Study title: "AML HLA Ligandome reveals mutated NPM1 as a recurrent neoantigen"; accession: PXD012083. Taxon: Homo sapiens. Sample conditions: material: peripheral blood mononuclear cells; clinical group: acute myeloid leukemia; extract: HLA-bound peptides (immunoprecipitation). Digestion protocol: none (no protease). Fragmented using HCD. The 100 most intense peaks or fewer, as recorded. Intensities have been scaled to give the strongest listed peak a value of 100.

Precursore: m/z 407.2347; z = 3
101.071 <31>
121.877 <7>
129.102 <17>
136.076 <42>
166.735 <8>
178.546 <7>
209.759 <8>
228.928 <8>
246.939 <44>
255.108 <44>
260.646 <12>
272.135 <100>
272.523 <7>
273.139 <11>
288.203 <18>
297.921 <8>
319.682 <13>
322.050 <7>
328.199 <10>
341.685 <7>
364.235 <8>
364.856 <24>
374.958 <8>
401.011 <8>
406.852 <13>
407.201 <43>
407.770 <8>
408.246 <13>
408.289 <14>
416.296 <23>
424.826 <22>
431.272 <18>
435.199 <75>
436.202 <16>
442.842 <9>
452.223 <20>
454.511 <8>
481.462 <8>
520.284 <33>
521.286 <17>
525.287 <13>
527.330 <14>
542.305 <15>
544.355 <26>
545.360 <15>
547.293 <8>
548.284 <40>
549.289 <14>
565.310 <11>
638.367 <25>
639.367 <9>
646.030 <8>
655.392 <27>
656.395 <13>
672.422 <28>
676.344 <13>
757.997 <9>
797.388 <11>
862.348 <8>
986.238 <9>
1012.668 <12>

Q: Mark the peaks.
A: 101.07 immonium Q, 136.08 immonium Y, 255.11 b(2)-NH3, 272.14 b(2), 273.14 b(2) iso1, 288.20 y(2), 328.20 y(5)-NH3++, 416.30 y(3), 435.20 b(3), 436.20 b(3) iso1, 520.28 a(4), 521.29 a(4) iso1, 527.33 y(4)-NH3, 544.36 y(4), 545.36 y(4) iso1, 548.28 b(4), 549.29 b(4) iso1, 655.39 y(5)-NH3, 656.40 y(5)-NH3 iso1, 672.42 y(5), 676.34 b(5)

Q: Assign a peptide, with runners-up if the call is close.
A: DRYIQQKRL (99%)

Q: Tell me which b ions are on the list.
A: b2, b3, b4 and b5.

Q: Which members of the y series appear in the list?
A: y2, y3, y4 and y5.